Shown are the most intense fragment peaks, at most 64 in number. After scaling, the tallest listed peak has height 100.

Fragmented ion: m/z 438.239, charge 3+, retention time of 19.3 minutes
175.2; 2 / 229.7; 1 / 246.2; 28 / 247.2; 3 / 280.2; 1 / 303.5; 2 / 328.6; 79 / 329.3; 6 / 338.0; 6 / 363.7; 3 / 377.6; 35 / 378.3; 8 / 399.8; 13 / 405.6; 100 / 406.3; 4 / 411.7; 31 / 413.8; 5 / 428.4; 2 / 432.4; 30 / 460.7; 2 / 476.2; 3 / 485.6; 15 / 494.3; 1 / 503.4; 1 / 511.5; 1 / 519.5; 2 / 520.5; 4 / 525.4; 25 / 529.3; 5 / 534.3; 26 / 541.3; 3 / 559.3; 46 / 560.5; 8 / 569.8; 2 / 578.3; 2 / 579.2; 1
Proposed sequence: (ac)-M(ox)LALVAPGAQGAR - 0.99
Elemental formula: C56H97N17O17S | Theoretical neutral mass: 1311.6969 Da | Matched intensity: 57% | Backbone bonds with an ion: 6 of 12 | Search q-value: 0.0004 | From protein: Bri3 binding protein (Bri3bp, A0A0G2JGE0) | Taxon: Mus musculus | Residues whose order the peaks leave open: M1-L4, V5-A6, A9-G11
What each peak is:
175.2; 2 y1 / 229.7; 1 ? / 246.2; 28 y2 / 247.2; 3 ? / 280.2; 1 ? / 303.5; 2 ? / 328.6; 79 y7^2 / 329.3; 6 ? / 338.0; 6 ? / 363.7; 3 ? / 377.6; 35 b7^2 / 378.3; 8 ? / 399.8; 13 ? / 405.6; 100 ? / 406.3; 4 b8^2 / 411.7; 31 ? / 413.8; 5 y9^2 / 428.4; 2 ? / 432.4; 30 prec-18^3 / 460.7; 2 ? / 476.2; 3 ? / 485.6; 15 ? / 494.3; 1 ? / 503.4; 1 ? / 511.5; 1 ? / 519.5; 2 ? / 520.5; 4 ? / 525.4; 25 b11-18^2 / 529.3; 5 ? / 534.3; 26 b11^2 / 541.3; 3 ? / 559.3; 46 y6 / 560.5; 8 y6 M+1 / 569.8; 2 b12^2 / 578.3; 2 ? / 579.2; 1 ?

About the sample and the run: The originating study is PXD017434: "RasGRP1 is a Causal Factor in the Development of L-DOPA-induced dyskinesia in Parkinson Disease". Sample species: Mus musculus. The protease used was trypsin. The measurements used Orbitrap Fusion as the mass spectrometer and CID for fragmentation. The fragment scans are low resolution (about ±0.5 m/z).